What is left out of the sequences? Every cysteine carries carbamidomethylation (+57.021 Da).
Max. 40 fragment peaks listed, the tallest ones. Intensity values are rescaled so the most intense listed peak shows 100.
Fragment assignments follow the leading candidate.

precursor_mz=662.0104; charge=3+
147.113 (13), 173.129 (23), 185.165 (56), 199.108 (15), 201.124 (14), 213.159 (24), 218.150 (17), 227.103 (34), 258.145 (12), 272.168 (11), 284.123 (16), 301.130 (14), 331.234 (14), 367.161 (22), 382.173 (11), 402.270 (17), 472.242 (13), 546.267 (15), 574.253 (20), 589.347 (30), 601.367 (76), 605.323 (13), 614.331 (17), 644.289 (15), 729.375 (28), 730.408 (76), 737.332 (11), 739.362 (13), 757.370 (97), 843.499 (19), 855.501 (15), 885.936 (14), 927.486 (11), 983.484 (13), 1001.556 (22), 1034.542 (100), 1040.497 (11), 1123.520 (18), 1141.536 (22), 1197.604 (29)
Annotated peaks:
m/z 147.113: y1 +K
m/z 218.150: y2 +A
m/z 331.234: y3 +L
m/z 402.270: y4 +A
m/z 601.367: y7 +GAA
m/z 730.408: y8 +E
m/z 843.499: y9 +L
m/z 1001.556: y11 +GT
m/z 614.331: y13^2 +PE
m/z 258.145: b2 +KE
m/z 472.242: b4 +DV
m/z 644.289: b6 +DG
m/z 757.370: b7 +L
m/z 983.484: b9 +PE
m/z 1040.497: b10 +G
m/z 1141.536: b11 +T
m/z 201.124: y2-NH3
m/z 605.323: y13-H2O^2
m/z 739.362: b7-H2O
m/z 1123.520: b11-H2O
m/z 729.375: a7
m/z 199.108: internal PE-CO
m/z 227.103: internal PE
m/z 284.123: internal PEG
Shortlist:
1. KEDVDGLPEGTLEGAAALAK, probability 99%
Chemical formula: C85H142N22O32 | Theoretical neutral mass: 1983.0161 Da | Precursor error: -3.4 ppm | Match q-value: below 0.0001 | Protein: Peptidyl-dipeptidase (dcp, Q6MII6) | Neutral mass: 1983.009 Da | Order taken from the database: K1-E2, D3-V4, D5-G6, P8-E9, G14-A16

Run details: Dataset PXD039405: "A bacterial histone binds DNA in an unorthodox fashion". Peptides were produced with trypsin as the protease. Fragmentation: HCD.